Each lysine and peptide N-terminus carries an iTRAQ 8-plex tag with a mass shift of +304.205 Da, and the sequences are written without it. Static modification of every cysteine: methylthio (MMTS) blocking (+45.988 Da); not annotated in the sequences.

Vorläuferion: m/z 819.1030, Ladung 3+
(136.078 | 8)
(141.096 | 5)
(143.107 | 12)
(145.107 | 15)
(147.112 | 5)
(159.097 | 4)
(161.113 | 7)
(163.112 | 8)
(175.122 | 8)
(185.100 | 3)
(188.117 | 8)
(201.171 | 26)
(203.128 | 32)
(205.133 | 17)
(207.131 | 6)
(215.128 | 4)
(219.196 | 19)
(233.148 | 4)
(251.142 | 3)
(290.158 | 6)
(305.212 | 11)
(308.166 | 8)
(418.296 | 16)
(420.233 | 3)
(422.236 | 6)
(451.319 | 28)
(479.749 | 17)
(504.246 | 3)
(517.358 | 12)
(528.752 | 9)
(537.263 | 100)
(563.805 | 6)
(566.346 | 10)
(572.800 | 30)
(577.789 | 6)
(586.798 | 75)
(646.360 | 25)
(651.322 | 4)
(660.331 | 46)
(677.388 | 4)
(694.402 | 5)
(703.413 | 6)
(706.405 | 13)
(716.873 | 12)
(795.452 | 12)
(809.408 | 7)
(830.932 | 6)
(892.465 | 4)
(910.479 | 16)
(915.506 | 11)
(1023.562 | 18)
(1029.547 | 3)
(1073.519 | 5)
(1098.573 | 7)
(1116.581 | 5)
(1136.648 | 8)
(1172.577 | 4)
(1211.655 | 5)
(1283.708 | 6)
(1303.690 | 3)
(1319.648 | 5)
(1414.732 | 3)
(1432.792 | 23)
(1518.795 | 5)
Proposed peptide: SSLNHDDVFILDTQDK
How sure: 99%
Modifications: only the fixed ones
Share of listed intensity explained: 53%
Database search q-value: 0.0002
Order taken from the database: S1-N4
Peaks accounted for: 305.212 is whole tag, 422.236 is b(5)^2, 451.319 is y(1), 479.749 is b(6)^2, 528.752 is b(7)-NH3^2, 537.263 is b(7)^2, 566.346 is y(2), 577.789 is b(8)-H2O^2, 586.798 is b(8)^2, 651.322 is b(9)-H2O^2, 660.331 is b(9)^2, 694.402 is y(3), 706.405 is b(4), 716.873 is b(10)^2, 795.452 is y(4), 830.932 is b(12)^2, 892.465 is y(5)-H2O, 910.479 is y(5), 1023.562 is y(6), 1073.519 is b(7), 1136.648 is y(7), 1172.577 is b(8), 1283.708 is y(8), 1319.648 is b(9), 1414.732 is b(10)-H2O

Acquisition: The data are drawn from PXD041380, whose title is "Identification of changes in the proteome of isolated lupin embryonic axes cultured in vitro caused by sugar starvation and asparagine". The study's record names Lupinus albus and Lupinus mutabilis. Sample conditions: material: embryonic axes; time: 96 h in vitro culture; medium: Heller medium. Protease used: trypsin. Mass spectrometer used: Q Exactive.